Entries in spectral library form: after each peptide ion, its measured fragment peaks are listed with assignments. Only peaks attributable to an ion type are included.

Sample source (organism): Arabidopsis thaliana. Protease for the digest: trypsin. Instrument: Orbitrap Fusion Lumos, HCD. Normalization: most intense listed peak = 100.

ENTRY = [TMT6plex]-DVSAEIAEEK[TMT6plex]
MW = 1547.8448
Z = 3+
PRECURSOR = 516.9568
ProductMz	I(rel)	annotation
173.092	5	AE-CO internal
201.087	8	AE internal
230.170	12	tag ion
244.157	2	y2-H2O++
345.198	4	b1+
376.276	37	y1+
444.266	4	b2+
487.309	6	y2-H2O+
505.319	36	y2+
513.287	6	b3-H2O+
531.298	11	b3+
574.341	4	a4+
584.324	3	b4-H2O+
602.336	24	b4+
616.351	8	y3-H2O+
634.362	34	y3+
687.388	2	y4-H2O+
703.383	11	a5+
705.399	27	y4+
731.378	100	b5+
816.466	2	a6+
818.481	3	y5+
844.462	15	b6+
915.499	5	b7+
ID confidence: 99%

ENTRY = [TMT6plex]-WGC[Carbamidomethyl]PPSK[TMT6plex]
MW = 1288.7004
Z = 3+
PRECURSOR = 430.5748
ProductMz	I(rel)	annotation
133.043	11	immonium C(cam)
195.113	2	PP internal
230.170	53	tag ion
280.684	27	y3++
320.206	3	y4-H2O++
329.211	25	y4++
376.277	47	y1+
388.256	6	a1+
416.250	17	b1+
445.298	5	y2-H2O+
463.309	63	y2+
473.272	36	b2+
542.350	14	y3-H2O+
560.361	100	y3+
605.308	68	a3+
633.303	65	b3+
657.415	13	y4+
ID confidence: 99%